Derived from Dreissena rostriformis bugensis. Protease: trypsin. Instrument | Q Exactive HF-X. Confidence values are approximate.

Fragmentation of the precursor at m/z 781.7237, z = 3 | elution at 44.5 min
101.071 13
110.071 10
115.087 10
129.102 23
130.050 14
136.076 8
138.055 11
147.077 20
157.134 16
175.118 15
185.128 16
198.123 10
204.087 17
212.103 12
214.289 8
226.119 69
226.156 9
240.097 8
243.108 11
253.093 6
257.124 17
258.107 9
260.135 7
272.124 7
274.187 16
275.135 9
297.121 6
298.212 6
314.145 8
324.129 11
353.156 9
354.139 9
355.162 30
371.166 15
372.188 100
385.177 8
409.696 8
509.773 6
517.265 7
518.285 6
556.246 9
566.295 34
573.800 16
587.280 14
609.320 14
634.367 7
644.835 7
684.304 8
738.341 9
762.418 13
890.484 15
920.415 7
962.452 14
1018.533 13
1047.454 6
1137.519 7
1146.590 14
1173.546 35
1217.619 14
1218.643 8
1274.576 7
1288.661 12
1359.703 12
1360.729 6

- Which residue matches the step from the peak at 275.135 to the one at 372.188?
  The gap is 97.053, which matches proline (P), residue mass 97.053.

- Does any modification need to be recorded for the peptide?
  No.

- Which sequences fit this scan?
  AILAQHQQQQAAAGGQQGGQPQQ (0.99)

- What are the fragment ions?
  imm Q = 101.071 | imm H = 110.071 | y1-NH3 = 130.050 | y1 = 147.077 | a2 = 157.134 | b2 = 185.128 | internal QP-CO = 198.123 | internal QP = 226.119 | internal GGQ = 243.108 | y2-H2O = 257.124 | y2-NH3 = 258.107 | y2 = 275.135 | b3 = 298.212 | internal GQQ = 314.145 | y3-NH3 = 355.162 | internal GGQQ = 371.166 | y3 = 372.188 | b9++ = 509.773 | b10++ = 573.800 | b11++ = 609.320 | b6 = 634.367 | b12++ = 644.835 | b7 = 762.418 | b8 = 890.484 | b9 = 1018.533 | b10 = 1146.590 | b11 = 1217.619 | b12 = 1288.661 | b13 = 1359.703